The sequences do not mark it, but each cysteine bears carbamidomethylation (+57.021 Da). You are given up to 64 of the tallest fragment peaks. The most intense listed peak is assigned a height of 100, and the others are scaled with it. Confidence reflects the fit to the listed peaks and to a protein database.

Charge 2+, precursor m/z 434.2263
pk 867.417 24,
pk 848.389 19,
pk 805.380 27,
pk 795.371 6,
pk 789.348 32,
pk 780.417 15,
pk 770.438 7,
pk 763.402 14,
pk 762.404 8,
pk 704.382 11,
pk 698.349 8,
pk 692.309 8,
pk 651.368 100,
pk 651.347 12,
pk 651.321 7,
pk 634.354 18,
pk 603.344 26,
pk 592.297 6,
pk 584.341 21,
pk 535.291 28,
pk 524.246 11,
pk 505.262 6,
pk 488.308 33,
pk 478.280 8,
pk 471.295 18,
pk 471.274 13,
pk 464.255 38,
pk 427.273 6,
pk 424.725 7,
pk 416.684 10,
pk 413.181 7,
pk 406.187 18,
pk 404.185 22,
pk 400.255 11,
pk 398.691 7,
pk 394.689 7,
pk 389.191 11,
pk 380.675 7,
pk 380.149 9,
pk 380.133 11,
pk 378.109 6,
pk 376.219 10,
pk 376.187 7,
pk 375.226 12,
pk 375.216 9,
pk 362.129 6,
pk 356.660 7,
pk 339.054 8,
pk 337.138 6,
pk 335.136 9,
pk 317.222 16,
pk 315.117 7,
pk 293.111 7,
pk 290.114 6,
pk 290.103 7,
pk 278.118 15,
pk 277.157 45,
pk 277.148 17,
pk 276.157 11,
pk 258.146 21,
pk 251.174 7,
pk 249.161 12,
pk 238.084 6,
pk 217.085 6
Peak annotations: 651.368: y5, 488.308: y4, 258.146: y2-18, 634.354: y5-17, 780.417: y6, 763.402: y6-17, 471.274: y4-17, 375.226: y3, 276.157: y2, 380.149: b3, 762.404: y6-18, 217.085: b2, 592.297: b5, 362.129: b3-18
Putative peptide: SEYLVEK
Posterior probability: 0.99
Modifications: none; Calculated mass: 866.4385 Da; Mass error: -0.6 ppm; Share of listed intensity explained: 30%; Bonds covered: 5 of 6; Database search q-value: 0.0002; Neutral mass: 866.438 Da
Likely co-fragmented peptide: GNYAM(+15.99)GLK, charge 2, m/z 435.21; its peaks: 317.222: y3, 335.136: b3, 464.255: y4, 535.291: y5

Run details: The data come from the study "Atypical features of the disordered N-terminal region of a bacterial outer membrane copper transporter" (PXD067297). The sample under study is from Caulobacter vibrioides NA1000. Recorded for this sample: strain: NA1000; medium: PYE. The proteins underwent trypsin digestion. Spectra from timsTOF Pro.